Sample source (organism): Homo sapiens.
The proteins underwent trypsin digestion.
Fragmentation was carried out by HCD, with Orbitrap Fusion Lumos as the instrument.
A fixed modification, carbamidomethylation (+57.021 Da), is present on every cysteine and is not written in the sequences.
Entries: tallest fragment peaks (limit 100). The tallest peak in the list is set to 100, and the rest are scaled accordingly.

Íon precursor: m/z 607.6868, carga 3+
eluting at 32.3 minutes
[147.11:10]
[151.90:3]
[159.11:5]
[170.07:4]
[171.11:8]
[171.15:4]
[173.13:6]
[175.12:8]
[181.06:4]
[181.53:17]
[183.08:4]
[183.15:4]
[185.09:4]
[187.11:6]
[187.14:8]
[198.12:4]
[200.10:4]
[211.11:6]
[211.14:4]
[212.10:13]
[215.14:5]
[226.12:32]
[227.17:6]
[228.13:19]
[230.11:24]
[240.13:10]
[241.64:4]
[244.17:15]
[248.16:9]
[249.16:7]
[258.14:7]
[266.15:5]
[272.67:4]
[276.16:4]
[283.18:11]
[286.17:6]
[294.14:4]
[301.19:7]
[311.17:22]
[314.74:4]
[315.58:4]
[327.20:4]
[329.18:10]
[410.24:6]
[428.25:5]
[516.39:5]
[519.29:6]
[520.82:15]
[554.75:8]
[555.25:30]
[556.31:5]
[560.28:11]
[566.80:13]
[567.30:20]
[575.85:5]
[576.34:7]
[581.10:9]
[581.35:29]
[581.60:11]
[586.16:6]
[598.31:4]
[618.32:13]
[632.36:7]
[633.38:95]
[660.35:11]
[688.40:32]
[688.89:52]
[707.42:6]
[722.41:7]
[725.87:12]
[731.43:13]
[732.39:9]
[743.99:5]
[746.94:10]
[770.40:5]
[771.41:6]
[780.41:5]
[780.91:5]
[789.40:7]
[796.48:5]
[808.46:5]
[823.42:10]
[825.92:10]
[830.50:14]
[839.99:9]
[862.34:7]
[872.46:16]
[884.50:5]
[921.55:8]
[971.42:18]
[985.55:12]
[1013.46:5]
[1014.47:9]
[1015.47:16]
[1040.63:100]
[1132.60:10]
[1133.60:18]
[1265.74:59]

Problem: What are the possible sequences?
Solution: AASVVQPQPLVVVKEEK
Confidence in the match: very high, 99%

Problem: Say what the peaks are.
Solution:
m/z 1040.63: y9
m/z 633.38: y11²⁺
m/z 1265.74: y11
m/z 688.89: y12-NH3²⁺
m/z 226.12: QP internal
m/z 688.40: y12-H2O²⁺
m/z 230.11: b3
m/z 311.17: b4-H2O
m/z 228.13: VQ internal
m/z 520.82: y9²⁺
m/z 830.50: y7
m/z 731.43: y6
m/z 212.10: b3-H2O
m/z 147.11: y1
m/z 329.18: b4
m/z 746.94: y13²⁺
m/z 839.99: y15²⁺
m/z 258.14: y2-H2O
m/z 632.36: y5
m/z 576.34: y10-NH3²⁺
m/z 301.19: a4
m/z 286.17: SVV internal
m/z 187.11: SV internal
m/z 410.24: b5-H2O
m/z 428.25: b5
m/z 159.11: SV-CO internal
m/z 575.85: y10-H2O²⁺
m/z 796.48: y14²⁺
m/z 556.31: b6
m/z 183.15: PL-CO internal
m/z 276.16: y2
m/z 327.20: VVQ internal
m/z 211.14: PL internal
m/z 198.12: QP-CO internal

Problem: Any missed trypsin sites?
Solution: After K14; 1 in total.

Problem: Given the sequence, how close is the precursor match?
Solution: Compared with the calculated m/z (607.6875), the error amounts to -1.2 ppm.